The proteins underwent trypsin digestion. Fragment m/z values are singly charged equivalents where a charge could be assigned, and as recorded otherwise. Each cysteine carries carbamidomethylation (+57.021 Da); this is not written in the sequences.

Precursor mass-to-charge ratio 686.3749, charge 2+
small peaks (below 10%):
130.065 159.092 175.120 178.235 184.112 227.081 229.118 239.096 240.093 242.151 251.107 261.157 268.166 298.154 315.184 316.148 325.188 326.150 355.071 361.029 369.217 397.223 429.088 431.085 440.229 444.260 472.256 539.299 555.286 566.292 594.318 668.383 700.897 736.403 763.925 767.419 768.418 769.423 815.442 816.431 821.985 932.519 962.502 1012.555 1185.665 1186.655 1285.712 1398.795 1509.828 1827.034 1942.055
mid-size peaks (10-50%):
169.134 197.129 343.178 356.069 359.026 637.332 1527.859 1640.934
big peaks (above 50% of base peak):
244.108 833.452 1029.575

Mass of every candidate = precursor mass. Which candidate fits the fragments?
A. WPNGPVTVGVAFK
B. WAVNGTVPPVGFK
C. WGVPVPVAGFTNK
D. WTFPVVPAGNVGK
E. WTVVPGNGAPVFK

Answer: C
Count the b and y ions that match: 1 for A, 1 for B, 12 for C, 1 for D and 1 for E.

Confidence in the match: 0.99
Labelled peaks: immonium W 159.09; VP-CO internal 169.13; VP internal 197.13; b2 244.11; y2 261.16; PVA internal 268.17; a3 315.18; PVAG internal 325.19; b3 343.18; b4 440.23; PVAGF internal 472.26; b5 539.30; y5 566.29; y6 637.33; y7 736.40; y8-H2O 815.44; y8-NH3 816.43; y8 833.45; y9 932.52; y10-NH3 1012.56; y10 1029.58; y12 1185.67